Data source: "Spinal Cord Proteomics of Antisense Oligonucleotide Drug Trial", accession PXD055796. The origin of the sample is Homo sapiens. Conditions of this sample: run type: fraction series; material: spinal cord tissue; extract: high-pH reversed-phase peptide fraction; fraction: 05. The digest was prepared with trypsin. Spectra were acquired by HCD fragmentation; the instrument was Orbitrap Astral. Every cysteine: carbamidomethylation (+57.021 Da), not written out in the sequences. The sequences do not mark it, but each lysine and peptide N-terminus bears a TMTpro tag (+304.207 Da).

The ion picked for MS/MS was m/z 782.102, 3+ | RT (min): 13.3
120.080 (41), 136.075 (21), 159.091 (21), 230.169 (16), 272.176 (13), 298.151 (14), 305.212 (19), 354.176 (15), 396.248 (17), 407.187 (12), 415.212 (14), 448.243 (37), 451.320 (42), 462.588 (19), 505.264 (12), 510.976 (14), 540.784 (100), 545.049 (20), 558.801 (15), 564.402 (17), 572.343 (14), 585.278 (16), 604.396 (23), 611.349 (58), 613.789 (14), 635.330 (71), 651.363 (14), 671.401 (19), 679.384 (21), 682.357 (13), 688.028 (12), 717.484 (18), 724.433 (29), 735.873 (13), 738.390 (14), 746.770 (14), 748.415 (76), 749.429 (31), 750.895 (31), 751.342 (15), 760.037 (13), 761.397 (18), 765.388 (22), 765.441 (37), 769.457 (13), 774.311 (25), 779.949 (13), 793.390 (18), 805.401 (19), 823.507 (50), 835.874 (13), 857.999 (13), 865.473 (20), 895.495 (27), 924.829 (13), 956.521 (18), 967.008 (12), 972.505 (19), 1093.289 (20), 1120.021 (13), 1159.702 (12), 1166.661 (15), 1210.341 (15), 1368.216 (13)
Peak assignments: 451.320: y1, 611.349: y2, 724.433: y3, 823.507: y4, 635.330: b3, 748.415: b4, 120.080: imm F, 305.212: cleaved tag
Shortlist:
1. TNDLFNAVGDGIVLCK 0.90
Modifications: only the fixed ones | Cleavages seen: 6 of 15 | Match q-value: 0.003 | Species: Homo sapiens | Stretches of unproven order: T1-D3, F5-I12